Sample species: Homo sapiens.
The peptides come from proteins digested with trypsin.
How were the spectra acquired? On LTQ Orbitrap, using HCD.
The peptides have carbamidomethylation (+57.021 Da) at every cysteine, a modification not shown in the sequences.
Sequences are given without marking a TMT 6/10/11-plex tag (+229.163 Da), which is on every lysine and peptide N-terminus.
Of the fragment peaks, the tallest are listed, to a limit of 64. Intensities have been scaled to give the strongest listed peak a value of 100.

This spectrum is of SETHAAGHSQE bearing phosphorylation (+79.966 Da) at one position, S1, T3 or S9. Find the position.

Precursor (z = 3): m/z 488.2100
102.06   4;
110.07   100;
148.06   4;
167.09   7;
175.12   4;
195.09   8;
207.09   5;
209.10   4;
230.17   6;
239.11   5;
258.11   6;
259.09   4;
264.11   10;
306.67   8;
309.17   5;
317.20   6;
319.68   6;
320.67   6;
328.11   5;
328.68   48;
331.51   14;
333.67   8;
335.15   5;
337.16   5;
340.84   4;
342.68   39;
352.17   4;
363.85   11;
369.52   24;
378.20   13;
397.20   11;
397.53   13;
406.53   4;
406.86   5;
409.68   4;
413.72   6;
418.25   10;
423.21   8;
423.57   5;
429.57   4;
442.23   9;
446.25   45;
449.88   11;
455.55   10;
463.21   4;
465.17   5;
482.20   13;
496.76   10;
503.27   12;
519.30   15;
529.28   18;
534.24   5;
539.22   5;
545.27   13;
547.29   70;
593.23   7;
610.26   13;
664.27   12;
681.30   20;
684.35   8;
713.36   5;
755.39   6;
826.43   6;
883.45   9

The ion evidence from b4++ at 342.68, b5++ at 378.20 and b3 at 547.29 matches a modified S9 and not a modification on T3. For b4++ at 342.68, b2 at 446.25 and b3 at 547.29, S9 gives a match and placement on S1 gives none. Localized to S9: SETHAAGHS[Phospho]QE.

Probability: 99%
Peak annotations: 102.06 -> imm E | 110.07 -> imm H | 148.06 -> y1 | 167.09 -> internal GH-CO | 195.09 -> internal GH | 209.10 -> internal HA | 230.17 -> cleaved tag | 239.11 -> internal TH | 258.11 -> y2-H2O | 259.09 -> y2-NH3 | 317.20 -> b1 | 333.67 -> b4-H2O++ | 337.16 -> internal HAAG | 342.68 -> b4++ | 378.20 -> b5++ | 409.68 -> y8-H3PO4++ | 413.72 -> b6++ | 418.25 -> a2 | 442.23 -> b7++ | 446.25 -> b2 | 455.55 -> parent-H3PO4+++ | 519.30 -> a3 | 529.28 -> b3-H2O | 539.22 -> y5-H3PO4 | 545.27 -> b9-H3PO4++ | 547.29 -> b3 | 610.26 -> y6-H3PO4 | 681.30 -> y7-H3PO4 | 684.35 -> b4 | 755.39 -> b5 | 826.43 -> b6 | 883.45 -> b7